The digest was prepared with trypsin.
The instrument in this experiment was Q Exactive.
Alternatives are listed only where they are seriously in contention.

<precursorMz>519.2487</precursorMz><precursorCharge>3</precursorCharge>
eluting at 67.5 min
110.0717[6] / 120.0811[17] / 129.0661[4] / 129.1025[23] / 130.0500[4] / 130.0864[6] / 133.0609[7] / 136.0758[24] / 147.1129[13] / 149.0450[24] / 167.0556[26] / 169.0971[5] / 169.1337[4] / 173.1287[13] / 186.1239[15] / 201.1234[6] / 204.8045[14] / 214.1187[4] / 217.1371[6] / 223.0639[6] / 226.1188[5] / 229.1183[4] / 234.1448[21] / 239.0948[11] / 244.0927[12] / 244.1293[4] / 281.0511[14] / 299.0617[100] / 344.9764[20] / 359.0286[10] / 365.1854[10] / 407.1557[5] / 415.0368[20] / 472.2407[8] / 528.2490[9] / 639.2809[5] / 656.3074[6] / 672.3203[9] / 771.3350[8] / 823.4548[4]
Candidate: DKLDAELDQYMSK (0.99)
Modified residues: none
Formula: C66H106N16O25S
Precursor error: +0.4 ppm
Backbone bonds with an ion: 9 of 12
Precursor neutral mass: 1554.724 Da
Stretches of unproven order: D1-K2, L3-D4, A5-E6
What each peak is: 129.10 = y1-H2O, 130.09 = y1-NH3, 136.08 = immonium Y, 147.11 = y1, 226.12 = b2-H2O, 234.14 = y2, 244.13 = b2, 365.19 = y3, 407.16 = DQY internal, 472.24 = b4, 528.25 = y4, 639.28 = y5-NH3, 656.31 = y5, 672.32 = b6, 771.34 = y6